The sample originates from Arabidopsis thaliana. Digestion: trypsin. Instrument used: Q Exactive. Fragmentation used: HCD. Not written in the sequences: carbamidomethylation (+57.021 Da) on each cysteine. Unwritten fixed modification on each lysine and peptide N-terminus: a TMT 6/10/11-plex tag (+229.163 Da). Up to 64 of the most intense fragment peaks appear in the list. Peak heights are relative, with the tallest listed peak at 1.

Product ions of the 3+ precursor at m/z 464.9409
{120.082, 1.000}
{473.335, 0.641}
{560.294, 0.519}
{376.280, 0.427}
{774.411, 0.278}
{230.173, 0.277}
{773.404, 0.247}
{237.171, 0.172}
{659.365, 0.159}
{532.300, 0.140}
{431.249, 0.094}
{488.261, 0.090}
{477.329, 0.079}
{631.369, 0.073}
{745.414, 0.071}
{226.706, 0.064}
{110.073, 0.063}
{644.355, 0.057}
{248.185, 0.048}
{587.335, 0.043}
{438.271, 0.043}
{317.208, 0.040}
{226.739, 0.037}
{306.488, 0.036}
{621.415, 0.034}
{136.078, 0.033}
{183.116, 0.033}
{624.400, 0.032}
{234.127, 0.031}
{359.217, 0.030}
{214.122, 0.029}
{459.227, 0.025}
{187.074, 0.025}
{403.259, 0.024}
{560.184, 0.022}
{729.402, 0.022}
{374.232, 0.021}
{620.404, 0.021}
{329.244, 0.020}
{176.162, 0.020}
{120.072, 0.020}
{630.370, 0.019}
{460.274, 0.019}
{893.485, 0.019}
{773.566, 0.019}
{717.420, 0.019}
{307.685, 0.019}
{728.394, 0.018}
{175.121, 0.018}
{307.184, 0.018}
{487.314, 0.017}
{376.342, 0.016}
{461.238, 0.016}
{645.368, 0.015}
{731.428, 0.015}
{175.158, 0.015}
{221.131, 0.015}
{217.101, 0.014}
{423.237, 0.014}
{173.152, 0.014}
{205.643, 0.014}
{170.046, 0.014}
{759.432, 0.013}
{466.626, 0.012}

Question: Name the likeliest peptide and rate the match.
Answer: SGGEVNFPK
Estimated confidence: 0.99

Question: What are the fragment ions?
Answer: 376.280 [y1], 473.335 [y2], 237.171 [y2^2], 620.404 [y3], 317.208 [b1], 374.232 [b2], 431.249 [b3], 560.294 [b4], 659.365 [b5], 773.404 [b6], 717.420 [y4-17], 359.217 [y4-17^2], 403.259 [a3], 532.300 [a4], 631.369 [a5], 745.414 [a6], 187.074 [int GE], 214.122 [int VN], 120.082 [immonium F], 230.173 [tag ion]